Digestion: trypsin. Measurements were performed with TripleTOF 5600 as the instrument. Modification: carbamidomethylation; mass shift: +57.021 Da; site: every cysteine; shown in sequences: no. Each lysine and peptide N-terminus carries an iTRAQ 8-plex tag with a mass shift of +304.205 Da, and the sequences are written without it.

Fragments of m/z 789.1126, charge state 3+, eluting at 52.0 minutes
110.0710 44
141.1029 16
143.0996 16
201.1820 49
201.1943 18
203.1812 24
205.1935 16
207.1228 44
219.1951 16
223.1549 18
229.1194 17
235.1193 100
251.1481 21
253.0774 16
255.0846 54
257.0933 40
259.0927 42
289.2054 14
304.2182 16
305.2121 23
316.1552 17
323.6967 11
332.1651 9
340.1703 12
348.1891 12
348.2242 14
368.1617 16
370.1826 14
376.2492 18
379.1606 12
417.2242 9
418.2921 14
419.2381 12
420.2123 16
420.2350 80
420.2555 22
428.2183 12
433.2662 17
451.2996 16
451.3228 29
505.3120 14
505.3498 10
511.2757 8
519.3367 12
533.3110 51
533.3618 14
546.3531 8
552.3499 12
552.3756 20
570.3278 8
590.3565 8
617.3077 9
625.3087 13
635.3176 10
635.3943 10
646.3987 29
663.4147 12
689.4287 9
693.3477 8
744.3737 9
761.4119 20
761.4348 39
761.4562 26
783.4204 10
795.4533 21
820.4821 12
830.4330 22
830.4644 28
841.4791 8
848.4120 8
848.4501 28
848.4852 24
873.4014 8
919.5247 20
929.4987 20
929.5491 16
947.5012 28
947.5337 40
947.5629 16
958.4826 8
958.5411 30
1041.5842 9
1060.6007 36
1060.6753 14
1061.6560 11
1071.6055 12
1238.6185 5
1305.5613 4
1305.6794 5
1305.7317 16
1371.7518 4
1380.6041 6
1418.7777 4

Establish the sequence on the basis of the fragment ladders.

For the precursor at m/z 789.1126 in charge state 3+, the neutral mass is 2364.316 Da.

y series (read from the C-terminus; start 19.018, water plus a proton):
y1 451.3228: +432.3050 = K(+304.21)
y2 552.3756: +101.0528 = T
y4 795.4533: +243.0777 = possibly D + Q, or E + N
y6 1071.6055: +276.1522 = possibly L/I + Y
y8 1305.7317: +234.1262 = possibly H + P
Gap from the last y ion to MH+: 1059.59 = an open gap

b ladder, read from the N-terminal end, beginning with a proton (1.007):
b1 420.2350: +419.2277 = D with the terminal +304.21
b3 646.3987: +226.1637 = possibly L/I + L/I
b4 761.4348: +115.0361 = D
b5 848.4501: +87.0153 = S
b6 947.5337: +99.0836 = V
b7 1060.6007: +113.0670 = L/I

Partial sequence: D[gap 226.1637]DSVL[gap 234.1262][gap 276.1522][gap 243.0777]TK. Mass does not tell L from I, so L stands for either.

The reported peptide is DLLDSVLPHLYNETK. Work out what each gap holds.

LL accounts for the 226.1637 gap (calc. 226.168).
PH accounts for the 234.1262 gap (calc. 234.112).
LY accounts for the 276.1522 gap (calc. 276.147).
NE accounts for the 243.0777 gap (calc. 243.086).
Peptide mass: 2364.315 Da (calculated).

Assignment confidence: firm, 99%
Fragment annotation: 420.24: b1, 110.07: imm H, 947.53: b6, 761.43: b4, 1060.60: b7, 646.40: b3, 451.32: y1, 848.45: b5, 830.46: b5-18, 305.21: intact tag, 795.45: y4, 552.38: y2, 1305.73: y8, 625.31: internal-PHLYN, 1071.61: y6, 1418.78: y9